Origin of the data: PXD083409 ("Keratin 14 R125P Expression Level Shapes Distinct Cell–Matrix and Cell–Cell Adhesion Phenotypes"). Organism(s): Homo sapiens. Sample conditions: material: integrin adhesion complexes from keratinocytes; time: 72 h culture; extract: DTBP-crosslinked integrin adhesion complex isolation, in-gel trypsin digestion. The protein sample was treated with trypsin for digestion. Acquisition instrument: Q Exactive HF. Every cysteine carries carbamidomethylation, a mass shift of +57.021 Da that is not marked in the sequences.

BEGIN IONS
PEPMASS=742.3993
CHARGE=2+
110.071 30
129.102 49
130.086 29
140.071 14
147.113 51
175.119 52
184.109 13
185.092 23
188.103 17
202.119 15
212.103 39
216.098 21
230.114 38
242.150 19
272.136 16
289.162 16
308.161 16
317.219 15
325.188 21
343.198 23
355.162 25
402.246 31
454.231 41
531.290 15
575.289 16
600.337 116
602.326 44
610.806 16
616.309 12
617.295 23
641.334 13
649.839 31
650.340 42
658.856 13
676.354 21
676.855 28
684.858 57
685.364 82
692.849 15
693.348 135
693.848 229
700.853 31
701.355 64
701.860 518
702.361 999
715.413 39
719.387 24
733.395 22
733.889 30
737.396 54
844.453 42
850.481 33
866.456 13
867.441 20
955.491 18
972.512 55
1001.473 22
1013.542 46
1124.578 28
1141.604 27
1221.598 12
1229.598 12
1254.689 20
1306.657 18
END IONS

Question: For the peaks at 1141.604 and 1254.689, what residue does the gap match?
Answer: The residue mass of leucine or isoleucine (L/I) is 113.084, which matches the gap of 113.085.

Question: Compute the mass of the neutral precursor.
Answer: From (m/z − 1.00728) × 2 we get 1482.784 Da.

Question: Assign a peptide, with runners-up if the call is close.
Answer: QTIQYIHPADAVK, high, 99%

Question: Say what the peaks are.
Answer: 110.071 = immonium H | 129.102 = y1-H2O | 130.086 = y1-NH3 | 147.113 = y1 | 202.119 = a2 | 212.103 = b2-H2O | 230.114 = b2 | 317.219 = y3 | 325.188 = b3-H2O | 343.198 = b3 | 355.162 = internal PADA | 454.231 = b4-NH3 | 575.289 = b10-H2O++ | 600.337 = y6 | 610.806 = b11-H2O++ | 616.309 = b5-H2O | 617.295 = b5-NH3 | 719.387 = y7-H2O | 733.395 = precursor-H2O++ | 733.889 = precursor-NH3++ | 737.396 = y7 | 850.481 = y8 | 866.456 = b7-H2O | 867.441 = b7-NH3 | 1013.542 = y9 | 1124.578 = y10-NH3 | 1141.604 = y10 | 1221.598 = b11-NH3 | 1254.689 = y11